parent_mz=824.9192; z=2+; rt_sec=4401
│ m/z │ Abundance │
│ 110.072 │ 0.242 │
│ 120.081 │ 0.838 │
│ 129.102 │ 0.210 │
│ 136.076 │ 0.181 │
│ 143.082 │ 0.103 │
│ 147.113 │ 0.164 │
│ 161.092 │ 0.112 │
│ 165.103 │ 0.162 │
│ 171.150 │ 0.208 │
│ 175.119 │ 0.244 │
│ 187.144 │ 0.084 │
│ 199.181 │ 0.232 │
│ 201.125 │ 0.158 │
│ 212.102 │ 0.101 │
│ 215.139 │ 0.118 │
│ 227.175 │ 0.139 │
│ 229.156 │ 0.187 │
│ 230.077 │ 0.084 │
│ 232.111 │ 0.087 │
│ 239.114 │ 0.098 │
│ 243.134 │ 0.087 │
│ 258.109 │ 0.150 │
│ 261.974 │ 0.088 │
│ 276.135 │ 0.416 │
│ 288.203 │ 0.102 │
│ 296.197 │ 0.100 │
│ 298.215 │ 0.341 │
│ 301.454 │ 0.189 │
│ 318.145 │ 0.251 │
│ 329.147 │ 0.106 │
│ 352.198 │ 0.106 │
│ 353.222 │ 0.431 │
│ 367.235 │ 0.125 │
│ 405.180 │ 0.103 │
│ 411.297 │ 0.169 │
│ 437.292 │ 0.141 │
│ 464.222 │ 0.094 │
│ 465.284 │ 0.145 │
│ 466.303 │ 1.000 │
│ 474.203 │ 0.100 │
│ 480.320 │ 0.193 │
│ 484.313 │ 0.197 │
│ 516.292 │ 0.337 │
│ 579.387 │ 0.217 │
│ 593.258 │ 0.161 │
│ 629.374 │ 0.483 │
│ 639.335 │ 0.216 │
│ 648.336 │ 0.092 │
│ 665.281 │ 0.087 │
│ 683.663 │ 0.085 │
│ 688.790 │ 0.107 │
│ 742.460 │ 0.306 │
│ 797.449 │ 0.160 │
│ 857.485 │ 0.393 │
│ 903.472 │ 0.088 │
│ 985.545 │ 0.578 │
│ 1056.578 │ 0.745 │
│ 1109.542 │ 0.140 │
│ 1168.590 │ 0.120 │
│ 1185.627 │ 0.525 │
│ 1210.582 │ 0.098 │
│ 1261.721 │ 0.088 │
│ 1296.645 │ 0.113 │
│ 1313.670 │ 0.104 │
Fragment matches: 120.081 Imm-F; 161.092 a2; 175.119 y1; 199.181 IL-CO internal; 227.175 IL internal; 258.109 QE internal; 276.135 FQ internal; 288.203 y2; 318.145 b3-H2O; 329.147 QEA internal; 405.180 FQE internal; 464.222 b4; 516.292 y4; 593.258 b5; 629.374 y5; 648.336 y11-H2O^2; 742.460 y6; 857.485 y7; 985.545 y8; 1056.578 y9; 1168.590 y10-NH3; 1185.627 y10; 1296.645 y11-NH3; 1313.670 y11
Peptide matches: {"STFQEAQDILNNLR": 0.99}
PTMs: none; Elemental formula: C70H113N21O25; Theoretical neutral mass: 1647.8216 Da; Bond coverage: 10 of 13; Protein: Laminin subunit gamma-1 (lamc1, Q1LVF0); Measured neutral mass: 1647.824 Da

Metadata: The sample originates from Danio rerio. Recorded for this sample: material: gastrointestinal tract. Digested with trypsin. Instrument = Q Exactive HF; fragmentation = HCD.